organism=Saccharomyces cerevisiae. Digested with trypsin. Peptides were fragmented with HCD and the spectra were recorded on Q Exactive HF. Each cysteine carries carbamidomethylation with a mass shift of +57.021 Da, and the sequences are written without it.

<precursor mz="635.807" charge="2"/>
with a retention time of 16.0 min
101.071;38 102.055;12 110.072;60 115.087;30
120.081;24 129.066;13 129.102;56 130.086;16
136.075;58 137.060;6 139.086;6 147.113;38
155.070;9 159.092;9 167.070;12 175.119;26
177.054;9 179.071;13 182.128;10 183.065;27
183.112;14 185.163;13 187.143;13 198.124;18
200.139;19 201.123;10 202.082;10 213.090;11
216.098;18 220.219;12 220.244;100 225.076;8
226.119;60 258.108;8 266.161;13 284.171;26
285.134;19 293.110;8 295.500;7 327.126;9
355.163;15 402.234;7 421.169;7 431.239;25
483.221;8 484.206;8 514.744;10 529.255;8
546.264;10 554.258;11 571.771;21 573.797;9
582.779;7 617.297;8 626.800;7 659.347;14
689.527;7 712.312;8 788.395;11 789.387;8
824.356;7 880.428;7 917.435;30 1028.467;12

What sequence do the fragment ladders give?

The precursor sits at m/z 635.807 with charge 2+, so the neutral mass is 1269.599 Da.

The y ions, taken from the C-terminus, build up from water plus a proton (19.018):
y1 147.113: +128.095 = K
y2 284.171: +137.058 = H
y3 431.239: +147.068 = F
y4 546.264: +115.025 = D
y5 659.347: +113.083 = L/I
y6 788.395: +129.048 = E
y7 917.435: +129.040 = E
Spacing between the final y ion and MH+: 353.17 = a stretch that the mass alone does not identify

The b ladder begins at 1.007 (a proton) and is read from the N-terminus:
b ion 129.066: +128.059 = a gap (could be Q, or A + G, in either order)
b ion 226.119: +97.053 = P
b ion 483.221: +257.102 = a gap (could be A + W, or C(+57.02) + P, or E + Q, in either order)

Joining the ladders at b 226.119 and y 917.435: 128.06 = Q

Reading, N- to C-terminus: [gap 128.059]PQEELDFHK (unresolved stretches are given as masses). Each L may be isoleucine.

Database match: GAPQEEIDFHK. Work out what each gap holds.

GA accounts for the 128.059 gap (calc. 128.059).
The whole peptide comes to 1269.599 Da, against 1269.599 measured.

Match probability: 99%
Labelled peaks:
m/z 147.113: y1
m/z 284.171: y2
m/z 431.239: y3
m/z 546.264: y4
m/z 659.347: y5
m/z 788.395: y6
m/z 917.435: y7
m/z 571.771: y9^2
m/z 129.066: b2
m/z 226.119: b3
m/z 483.221: b5
m/z 129.102: y1-H2O
m/z 130.086: y1-NH3
m/z 266.161: y2-H2O
m/z 1028.467: y8-NH3
m/z 514.744: y8-NH3^2
m/z 101.071: a2
m/z 198.124: a3
m/z 626.800: precursor-H2O^2
m/z 355.163: int. PQE
m/z 484.206: int. PQEE
m/z 712.312: int. PQEEID
m/z 102.055: immonium E
m/z 110.072: immonium H
m/z 120.081: immonium F